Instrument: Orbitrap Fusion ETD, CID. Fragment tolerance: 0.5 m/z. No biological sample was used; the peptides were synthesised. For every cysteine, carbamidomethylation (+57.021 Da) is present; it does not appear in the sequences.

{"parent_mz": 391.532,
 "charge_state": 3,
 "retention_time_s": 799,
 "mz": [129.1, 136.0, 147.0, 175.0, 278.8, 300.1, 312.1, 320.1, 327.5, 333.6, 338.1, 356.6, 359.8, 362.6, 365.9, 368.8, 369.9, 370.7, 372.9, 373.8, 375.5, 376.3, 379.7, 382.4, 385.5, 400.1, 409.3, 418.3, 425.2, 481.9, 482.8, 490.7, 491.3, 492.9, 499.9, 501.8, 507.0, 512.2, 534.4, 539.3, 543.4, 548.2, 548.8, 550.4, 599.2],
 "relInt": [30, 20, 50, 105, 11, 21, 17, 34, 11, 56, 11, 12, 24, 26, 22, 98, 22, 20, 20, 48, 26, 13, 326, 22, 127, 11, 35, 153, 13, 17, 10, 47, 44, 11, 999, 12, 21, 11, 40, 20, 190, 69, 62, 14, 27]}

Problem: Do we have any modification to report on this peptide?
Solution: No, there is none to report.

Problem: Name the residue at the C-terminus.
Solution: It is arginine (R).

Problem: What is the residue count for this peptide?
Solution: Residues: 10.

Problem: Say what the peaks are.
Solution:
y5	599.2
y5^2	300.1
y6^2	368.8
y7^2	418.3
y9^2	543.4
b3-18	320.1
a2	147.0
y1 or b2	175.0
y8^2 or b9^2	499.9
p-18^3	385.5

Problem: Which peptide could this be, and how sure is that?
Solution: SSYVHSSLHR
Match confidence: 99%

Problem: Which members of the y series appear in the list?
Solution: y5, y6, y7 and y9.

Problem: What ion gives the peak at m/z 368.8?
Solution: You are looking at y6^2 at m/z 368.8, which corresponds to the last 6 residues (HSSLHR), charge 2+.